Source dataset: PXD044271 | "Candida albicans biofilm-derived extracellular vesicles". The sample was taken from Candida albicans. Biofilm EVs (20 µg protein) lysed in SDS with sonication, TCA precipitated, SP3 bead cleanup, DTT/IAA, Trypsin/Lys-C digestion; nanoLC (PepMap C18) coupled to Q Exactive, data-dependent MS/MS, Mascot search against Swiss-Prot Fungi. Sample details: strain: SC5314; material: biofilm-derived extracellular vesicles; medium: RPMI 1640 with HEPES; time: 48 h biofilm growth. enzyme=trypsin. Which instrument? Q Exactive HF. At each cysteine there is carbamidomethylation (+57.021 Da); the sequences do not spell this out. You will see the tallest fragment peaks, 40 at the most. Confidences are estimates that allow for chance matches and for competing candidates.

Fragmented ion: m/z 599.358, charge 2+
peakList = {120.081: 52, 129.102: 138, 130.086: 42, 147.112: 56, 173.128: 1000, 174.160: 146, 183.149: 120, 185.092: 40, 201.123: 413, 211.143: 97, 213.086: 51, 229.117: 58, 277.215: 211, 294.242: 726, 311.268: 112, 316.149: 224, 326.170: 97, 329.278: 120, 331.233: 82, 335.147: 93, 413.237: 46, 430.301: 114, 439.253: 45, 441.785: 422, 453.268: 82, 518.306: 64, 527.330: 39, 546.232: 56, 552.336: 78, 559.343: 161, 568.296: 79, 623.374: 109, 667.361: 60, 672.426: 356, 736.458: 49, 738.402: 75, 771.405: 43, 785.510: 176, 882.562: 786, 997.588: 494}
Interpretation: SLDPLLEVALK
Confidence: near certain, 99%
Modifications: none | Formula: C55H96N12O17 | Bond coverage: 8 of 10 | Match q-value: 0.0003 | Precursor neutral mass: 1196.701 Da | Order not shown by the fragments: S1-L2, A9-L10
Fragment annotation:
147.112	y(1) +K
331.233	y(3) +AL
430.301	y(4) +V
559.343	y(5) +E
672.426	y(6) +L
785.510	y(7) +L
882.562	y(8) +P
441.785	y(8)^2
997.588	y(9) +D
201.123	b(2) +SL
316.149	b(3) +D
129.102	y(1)-H2O
130.086	y(1)-NH3
173.128	a(2)
183.149	internal-PL-CO
185.092	internal-DP-CO
211.143	internal-PL
213.086	internal-DP
229.117	internal-LD
326.170	internal-LDP
413.237	internal-LEVA
439.253	internal-LDPL
453.268	internal-PLLE
552.336	internal-PLLEV
623.374	internal-PLLEVA